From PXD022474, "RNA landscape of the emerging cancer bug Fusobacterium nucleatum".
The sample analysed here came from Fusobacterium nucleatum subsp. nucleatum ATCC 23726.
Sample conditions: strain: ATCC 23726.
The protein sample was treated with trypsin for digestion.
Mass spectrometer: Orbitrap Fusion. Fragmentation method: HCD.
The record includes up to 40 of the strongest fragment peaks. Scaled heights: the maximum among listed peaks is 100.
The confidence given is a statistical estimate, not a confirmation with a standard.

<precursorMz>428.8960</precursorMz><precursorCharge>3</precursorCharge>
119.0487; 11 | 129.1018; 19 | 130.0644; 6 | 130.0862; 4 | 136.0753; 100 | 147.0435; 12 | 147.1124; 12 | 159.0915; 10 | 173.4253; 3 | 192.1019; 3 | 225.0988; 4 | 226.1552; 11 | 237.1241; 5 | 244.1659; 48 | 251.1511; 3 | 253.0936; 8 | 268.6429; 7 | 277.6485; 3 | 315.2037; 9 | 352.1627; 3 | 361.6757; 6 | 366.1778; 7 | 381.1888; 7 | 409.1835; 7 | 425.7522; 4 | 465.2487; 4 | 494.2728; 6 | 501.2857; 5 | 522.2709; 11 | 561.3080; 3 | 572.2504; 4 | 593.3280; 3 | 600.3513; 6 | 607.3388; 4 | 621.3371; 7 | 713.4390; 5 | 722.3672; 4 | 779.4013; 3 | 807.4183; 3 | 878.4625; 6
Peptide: YGVDHLVWAPK [firm, 99%]
PTMs: none
Monoisotopic mass: 1283.6663 Da
Precursor mass error: -0.1 ppm
Share of listed intensity explained: 71%
Bond coverage: 8 of 10
Protein match: Heptosyltransferase (HMPREF0397_0426, D5RB41)
Location: 328-338
Taxon: Fusobacterium nucleatum
Observed mass: 1283.666 Da
Order taken from the database: G2-D4
Marked peaks:
m/z 147.1124: y1+
m/z 244.1659: y2+
m/z 315.2037: y3+
m/z 501.2857: y4+
m/z 600.3513: y5+
m/z 713.4390: y6+
m/z 425.7522: y7++
m/z 561.3080: y10++
m/z 572.2504: b5+
m/z 129.1018: y1-H2O+
m/z 130.0862: y1-NH3+
m/z 226.1552: y2-H2O+
m/z 225.0988: int(DH-CO)
m/z 251.1511: int(HL)
m/z 253.0936: int(DH)
m/z 352.1627: int(VDH)
m/z 366.1778: int(DHL)
m/z 409.1835: int(GVDH)
m/z 465.2487: int(VDHL)
m/z 136.0753: imm(Y)
m/z 159.0915: imm(W)